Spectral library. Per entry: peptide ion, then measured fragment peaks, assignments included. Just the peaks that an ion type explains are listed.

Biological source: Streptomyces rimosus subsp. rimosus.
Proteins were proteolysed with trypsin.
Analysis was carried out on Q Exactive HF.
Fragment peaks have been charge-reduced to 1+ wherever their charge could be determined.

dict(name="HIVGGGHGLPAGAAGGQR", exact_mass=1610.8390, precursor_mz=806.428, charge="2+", ions=[(175.119,2,"y1"),(223.156,13,"a2"),(251.151,10,"b2"),(332.210,5,"b3-H2O"),(350.220,3,"b3"),(521.284,1,"b6"),(630.350,1,"a7"),(658.344,1,"b7"),(715.370,2,"b8"),(784.408,16,"y9"),(800.455,1,"a9"),(828.453,3,"b9"),(897.498,1,"y10"),(954.511,7,"y11"),(1091.579,2,"y12"),(1148.599,2,"y13"),(1205.616,2,"y14"),(1262.638,11,"y15"),(1361.710,28,"y16"),(1474.786,3,"y17"),(1611.855,100,"prec")])
Confidence: 0.99

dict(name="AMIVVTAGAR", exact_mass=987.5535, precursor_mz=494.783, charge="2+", ions=[(72.082,41,"V immonium"),(74.061,4,"T immonium"),(86.097,100,"L/I immonium"),(104.053,5,"M immonium"),(112.088,4,"R-NH3 immonium"),(145.098,3,"int. TA-CO"),(155.082,10,"int. TA-H2O"),(158.093,4,"y1-NH3"),(171.150,3,"int. VV-CO"),(173.093,4,"int. TA"),(173.129,8,"int. VT-CO"),(175.091,44,"a2"),(175.119,19,"y1"),(185.165,22,"int. IV-CO"),(199.145,2,"int. VV"),(201.124,8,"int. VT"),(203.085,68,"b2"),(213.160,13,"int. IV"),(217.137,4,"int. MI-CO"),(245.132,3,"int. MI"),(286.153,4,"y3-NH3"),(303.178,7,"y3"),(316.170,28,"b3"),(357.188,3,"y4-NH3"),(374.217,11,"y4"),(387.244,2,"a4"),(415.239,5,"b4"),(458.237,4,"y5-NH3"),(475.264,40,"y5"),(574.333,80,"y6"),(673.401,77,"y7"),(786.486,37,"y8")])
Confidence: 0.99

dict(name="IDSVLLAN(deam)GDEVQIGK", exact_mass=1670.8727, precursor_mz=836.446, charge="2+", ions=[(129.103,10,"y1-H2O"),(147.113,7,"y1"),(157.134,7,"int. LA-CO"),(185.129,7,"int. LA"),(187.108,9,"y2-NH3"),(199.181,10,"int. LL-CO"),(201.123,7,"a2"),(204.135,24,"y2"),(213.160,8,"int. VL"),(227.176,11,"int. LL"),(229.119,22,"b2"),(284.124,19,"int. DSV-H2O"),(298.141,44,"b3-H2O"),(300.191,15,"y3-NH3"),(302.135,29,"int. DSV"),(316.150,30,"b3"),(317.219,15,"y3"),(387.225,13,"a4"),(397.209,36,"b4-H2O"),(415.220,51,"b4"),(427.267,7,"y4-H2O"),(428.252,12,"y4-NH3"),(445.278,24,"y4"),(500.310,12,"a5"),(510.294,15,"b5-H2O"),(528.304,21,"b5"),(544.348,11,"y5"),(673.392,10,"y6"),(845.438,26,"y8"),(960.465,74,"y9"),(1031.503,100,"y10"),(1144.587,53,"y11"),(1257.673,27,"y12")])
Confidence: 0.99